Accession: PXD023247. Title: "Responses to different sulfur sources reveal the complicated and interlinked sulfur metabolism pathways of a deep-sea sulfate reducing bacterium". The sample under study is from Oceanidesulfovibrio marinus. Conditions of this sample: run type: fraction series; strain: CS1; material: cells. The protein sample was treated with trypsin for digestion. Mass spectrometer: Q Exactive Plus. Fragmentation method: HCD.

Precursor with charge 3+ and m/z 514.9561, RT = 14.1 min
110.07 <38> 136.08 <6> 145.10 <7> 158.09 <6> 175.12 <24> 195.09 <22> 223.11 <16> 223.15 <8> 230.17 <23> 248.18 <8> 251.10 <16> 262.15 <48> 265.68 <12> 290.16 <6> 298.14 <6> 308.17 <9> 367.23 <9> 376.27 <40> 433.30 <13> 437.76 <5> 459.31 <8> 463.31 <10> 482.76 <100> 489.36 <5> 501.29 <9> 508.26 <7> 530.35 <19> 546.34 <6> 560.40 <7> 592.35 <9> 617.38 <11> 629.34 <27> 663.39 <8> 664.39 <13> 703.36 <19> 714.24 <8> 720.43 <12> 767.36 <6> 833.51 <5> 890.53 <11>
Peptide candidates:
1. [+229.1629]-AAEQPAESPGK[+229.1629], almost certain, 99%
Mods: a TMT 6/10/11-plex tag on the N-terminus and a TMT 6/10/11-plex tag on K11
Formula: C61[13C]8H113N15[15N]2O22
Share of listed intensity explained: 26%
Bonds covered: 6 of 10
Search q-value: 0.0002
Protein match: DUF3859 domain-containing protein (E8L03_09205, A0ABX6NG23)
Location: 115-125
Species: Oceanidesulfovibrio marinus
Peaks accounted for:
230.17	tag ion
265.68	y3++
298.14	int(PAE)
376.27	y1
433.30	y2
501.29	b3
530.35	y3
617.38	y4
629.34	b4